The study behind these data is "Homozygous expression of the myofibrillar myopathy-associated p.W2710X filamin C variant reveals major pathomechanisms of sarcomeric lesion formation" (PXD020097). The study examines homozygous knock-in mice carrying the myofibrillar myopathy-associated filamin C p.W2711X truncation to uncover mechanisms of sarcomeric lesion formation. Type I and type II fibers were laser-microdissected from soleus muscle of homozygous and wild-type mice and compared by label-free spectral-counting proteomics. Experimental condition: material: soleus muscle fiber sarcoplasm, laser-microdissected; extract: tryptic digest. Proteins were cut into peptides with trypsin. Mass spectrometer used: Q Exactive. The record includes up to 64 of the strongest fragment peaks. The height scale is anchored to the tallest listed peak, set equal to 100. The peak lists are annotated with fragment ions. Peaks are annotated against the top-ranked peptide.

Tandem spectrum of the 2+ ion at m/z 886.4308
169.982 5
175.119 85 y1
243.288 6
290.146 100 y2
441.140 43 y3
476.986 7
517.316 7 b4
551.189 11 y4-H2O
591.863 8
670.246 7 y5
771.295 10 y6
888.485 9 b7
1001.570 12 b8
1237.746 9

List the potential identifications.
1. KQFLEELLTTQC(+47.98)DR (85%)

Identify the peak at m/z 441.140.
What appears at m/z 441.140 is y3, namely the last 3 residues (CDR), charge 1+.